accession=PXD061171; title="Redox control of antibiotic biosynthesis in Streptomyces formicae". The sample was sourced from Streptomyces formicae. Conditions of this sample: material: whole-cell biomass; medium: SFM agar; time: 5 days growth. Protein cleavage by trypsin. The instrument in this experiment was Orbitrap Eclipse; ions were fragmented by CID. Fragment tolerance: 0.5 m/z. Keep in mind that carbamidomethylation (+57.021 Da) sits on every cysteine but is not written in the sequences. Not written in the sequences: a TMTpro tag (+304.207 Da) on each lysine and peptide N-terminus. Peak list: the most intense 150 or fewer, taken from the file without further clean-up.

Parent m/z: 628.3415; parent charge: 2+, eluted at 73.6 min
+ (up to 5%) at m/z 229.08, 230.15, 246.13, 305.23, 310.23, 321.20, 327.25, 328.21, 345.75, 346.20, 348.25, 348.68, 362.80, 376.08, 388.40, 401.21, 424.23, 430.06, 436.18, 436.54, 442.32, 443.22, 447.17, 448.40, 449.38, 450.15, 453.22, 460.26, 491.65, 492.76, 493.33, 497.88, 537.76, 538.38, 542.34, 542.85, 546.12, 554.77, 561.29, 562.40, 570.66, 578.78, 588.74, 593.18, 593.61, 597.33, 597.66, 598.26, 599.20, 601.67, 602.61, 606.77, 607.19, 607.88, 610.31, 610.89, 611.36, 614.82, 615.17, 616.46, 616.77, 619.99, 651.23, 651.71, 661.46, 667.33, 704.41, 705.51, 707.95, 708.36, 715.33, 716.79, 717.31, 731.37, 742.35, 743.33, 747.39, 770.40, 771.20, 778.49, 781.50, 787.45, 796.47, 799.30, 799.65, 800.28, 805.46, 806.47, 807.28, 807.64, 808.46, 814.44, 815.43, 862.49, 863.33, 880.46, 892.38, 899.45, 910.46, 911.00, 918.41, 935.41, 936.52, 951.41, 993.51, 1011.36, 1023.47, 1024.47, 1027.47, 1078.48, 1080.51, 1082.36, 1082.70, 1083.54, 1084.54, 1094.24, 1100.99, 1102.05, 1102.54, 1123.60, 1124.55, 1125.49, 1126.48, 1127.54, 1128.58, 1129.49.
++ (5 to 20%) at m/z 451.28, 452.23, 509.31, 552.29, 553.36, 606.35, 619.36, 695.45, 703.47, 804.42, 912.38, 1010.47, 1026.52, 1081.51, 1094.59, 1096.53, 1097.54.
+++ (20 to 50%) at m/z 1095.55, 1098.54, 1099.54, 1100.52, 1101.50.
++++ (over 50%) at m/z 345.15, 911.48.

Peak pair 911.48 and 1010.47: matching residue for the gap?
The gap amounts to 98.99; the matching residue is valine (V) at residue mass 99.07.

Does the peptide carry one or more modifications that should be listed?
No reportable modification.

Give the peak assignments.
229.08 (y2-NH3) | 345.15 (y3) | 424.23 (a1) | 452.23 (b1) | 453.22 (b1 isotope) | 509.31 (b2) | 561.29 (y5) | 619.36 (precursor-H2O^2+) | 667.33 (a3) | 695.45 (b3) | 747.39 (y6) | 796.47 (b4) | 804.42 (y7) | 805.46 (y7 isotope) | 911.48 (b5) | 912.38 (b5 isotope) | 1010.47 (b6) | 1011.36 (b6 isotope) | 1081.51 (b7) | 1082.36 (b7 isotope)

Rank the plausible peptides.
1. FGWTDVAR, confident

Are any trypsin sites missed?
Count: 0.

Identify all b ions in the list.
b1, b2, b3, b4, b5, b6 and b7.

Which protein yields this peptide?
Succinyl-diaminopimelate desuccinylase (KY5_5245, A0A291QFM9), residues 308 to 315.

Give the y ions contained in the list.
y3, y5, y6 and y7.